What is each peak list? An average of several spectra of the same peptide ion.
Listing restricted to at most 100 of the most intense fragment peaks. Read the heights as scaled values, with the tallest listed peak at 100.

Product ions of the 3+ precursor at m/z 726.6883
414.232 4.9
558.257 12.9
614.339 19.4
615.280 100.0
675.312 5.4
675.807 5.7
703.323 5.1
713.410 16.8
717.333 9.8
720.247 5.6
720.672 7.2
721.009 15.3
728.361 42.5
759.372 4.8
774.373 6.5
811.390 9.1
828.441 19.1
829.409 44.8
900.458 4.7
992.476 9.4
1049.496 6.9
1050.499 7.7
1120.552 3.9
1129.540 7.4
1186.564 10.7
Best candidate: KGETVVVDWDGYTIGYYGR
Posterior probability: 0.99
Modified residues: none
Chemical formula: C100H144N24O31
Calculated monoisotopic mass: 2177.0429 Da
Intensity explained: 91%
Order taken from the database: K1-V6, W9-D10, Y16-R19
Annotated peaks:
558.257,y4
614.339,b6
615.280,y5
675.312,b12²⁺
675.807,y11²⁺
713.410,b7
717.333,b13-NH3²⁺
720.672,precursor-H2O³⁺
721.009,precursor-NH3³⁺
728.361,y6
811.390,b8-NH3
828.441,b8
829.409,y7
992.476,y8
1049.496,y9
1050.499,y9 13C
1129.540,b10
1186.564,b11

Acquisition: Sample origin: Zea mays. MS2 fragmentation method: CID.